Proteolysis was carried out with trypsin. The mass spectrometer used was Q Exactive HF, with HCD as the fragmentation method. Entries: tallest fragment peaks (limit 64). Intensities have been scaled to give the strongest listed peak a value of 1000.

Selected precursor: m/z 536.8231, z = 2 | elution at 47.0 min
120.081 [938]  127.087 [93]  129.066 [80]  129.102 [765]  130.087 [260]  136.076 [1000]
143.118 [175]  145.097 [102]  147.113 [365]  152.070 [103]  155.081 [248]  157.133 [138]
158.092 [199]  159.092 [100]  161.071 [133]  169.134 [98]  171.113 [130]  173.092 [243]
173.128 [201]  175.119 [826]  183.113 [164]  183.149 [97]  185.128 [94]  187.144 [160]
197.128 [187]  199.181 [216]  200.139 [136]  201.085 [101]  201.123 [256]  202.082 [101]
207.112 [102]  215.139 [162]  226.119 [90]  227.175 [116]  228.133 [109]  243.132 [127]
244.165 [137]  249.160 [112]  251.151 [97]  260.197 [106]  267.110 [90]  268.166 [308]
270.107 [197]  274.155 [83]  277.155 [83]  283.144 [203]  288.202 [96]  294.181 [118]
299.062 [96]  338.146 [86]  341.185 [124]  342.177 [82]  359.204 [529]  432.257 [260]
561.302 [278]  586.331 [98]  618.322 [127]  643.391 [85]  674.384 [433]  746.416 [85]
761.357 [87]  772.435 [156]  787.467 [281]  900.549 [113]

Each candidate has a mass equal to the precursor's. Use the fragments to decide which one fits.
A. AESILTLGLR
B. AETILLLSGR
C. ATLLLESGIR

ATLLLESGIR, listed as C.

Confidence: 0.99
Fragment ions:
  175.119 y(1)
  288.202 y(2)
  432.257 y(4)
  561.302 y(5)
  674.384 y(6)
  787.467 y(7)
  900.549 y(8)
  173.092 b(2)
  158.092 y(1)-NH3
  155.081 b(2)-H2O
  268.166 b(3)-H2O
  145.097 a(2)